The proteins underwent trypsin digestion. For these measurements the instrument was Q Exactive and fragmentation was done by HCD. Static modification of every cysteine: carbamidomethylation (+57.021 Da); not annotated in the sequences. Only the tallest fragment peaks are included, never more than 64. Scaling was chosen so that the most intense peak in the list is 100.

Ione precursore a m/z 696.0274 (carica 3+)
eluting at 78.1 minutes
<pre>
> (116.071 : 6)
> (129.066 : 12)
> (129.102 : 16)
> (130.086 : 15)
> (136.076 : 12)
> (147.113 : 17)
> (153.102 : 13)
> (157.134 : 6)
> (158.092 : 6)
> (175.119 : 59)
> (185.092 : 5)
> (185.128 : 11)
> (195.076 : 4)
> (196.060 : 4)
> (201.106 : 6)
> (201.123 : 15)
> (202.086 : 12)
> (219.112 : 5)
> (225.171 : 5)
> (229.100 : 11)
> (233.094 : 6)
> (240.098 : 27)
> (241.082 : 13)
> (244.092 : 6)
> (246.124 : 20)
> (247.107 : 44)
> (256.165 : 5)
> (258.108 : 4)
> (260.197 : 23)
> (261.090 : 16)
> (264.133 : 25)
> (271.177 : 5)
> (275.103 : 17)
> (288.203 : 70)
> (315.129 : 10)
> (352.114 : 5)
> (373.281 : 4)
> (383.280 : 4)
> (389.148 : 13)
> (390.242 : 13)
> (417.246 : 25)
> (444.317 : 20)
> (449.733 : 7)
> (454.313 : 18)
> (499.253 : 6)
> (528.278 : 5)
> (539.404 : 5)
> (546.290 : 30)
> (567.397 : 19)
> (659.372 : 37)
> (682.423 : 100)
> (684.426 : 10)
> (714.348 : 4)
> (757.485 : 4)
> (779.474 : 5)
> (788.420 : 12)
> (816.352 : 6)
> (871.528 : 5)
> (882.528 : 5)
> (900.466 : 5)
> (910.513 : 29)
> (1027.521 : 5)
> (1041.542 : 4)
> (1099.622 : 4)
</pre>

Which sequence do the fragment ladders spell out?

From precursor m/z 696.0274 and charge 3+, the neutral mass comes to 2085.060 Da.

Reading from the C-terminal end, the y series starts at water plus a proton (19.018):
y1 175.119: +156.101 = R
y2 288.203: +113.084 = L/I
y3 417.246: +129.043 = E
y4 546.290: +129.044 = E
y5 659.372: +113.082 = L/I
y6 788.420: +129.048 = E
Last y ion to MH+: 1297.65 = residues not identified by this step

Series: b; read from: N-terminus; start: a proton (1.007):
b ion 383.280: +382.273 = residues not identified by this step
b ion 454.313: +71.033 = A
b ion 567.397: +113.084 = L/I
b ion 682.423: +115.026 = D
b ion 779.474: +97.051 = P
b ion 910.513: +131.039 = M

Between the cleavages of b 910.513 and y 788.420, by the precursor mass: 388.14 = residues not identified by this step

Putting the steps together: {382.273}ALDPM{388.14}ELEELR. This is not a full sequence. L is written for L/I.

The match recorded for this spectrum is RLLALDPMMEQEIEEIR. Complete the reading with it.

RLL weighs 382.269, for the gap of 382.273.
MEQ weighs 388.142, for the gap of 388.14.
Total: 2085.060 Da calculated, 2085.060 Da from the precursor.

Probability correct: 99%
Peak identities:
| m/z | ion |
|---|---|
| 175.119 | y1 |
| 288.203 | y2 |
| 417.246 | y3 |
| 546.290 | y4 |
| 659.372 | y5 |
| 788.420 | y6 |
| 383.280 | b3 |
| 454.313 | b4 |
| 567.397 | b5 |
| 682.423 | b6 |
| 779.474 | b7 |
| 390.242 | b7²⁺ |
| 910.513 | b8 |
| 714.348 | b12²⁺ |
| 158.092 | y1-NH3 |
| 271.177 | y2-NH3 |
| 528.278 | y4-H2O |
| 449.733 | y7-H2O²⁺ |
| 539.404 | a5 |
| 157.134 | internal LA-CO |
| 185.128 | internal LA |
| 201.106 | internal PM-CO |
| 229.100 | internal PM |
| 233.094 | internal ME-CO |
| 240.098 | internal EQ-H2O |
| 258.108 | internal EQ |
| 261.090 | internal ME |
| 389.148 | internal MEQ |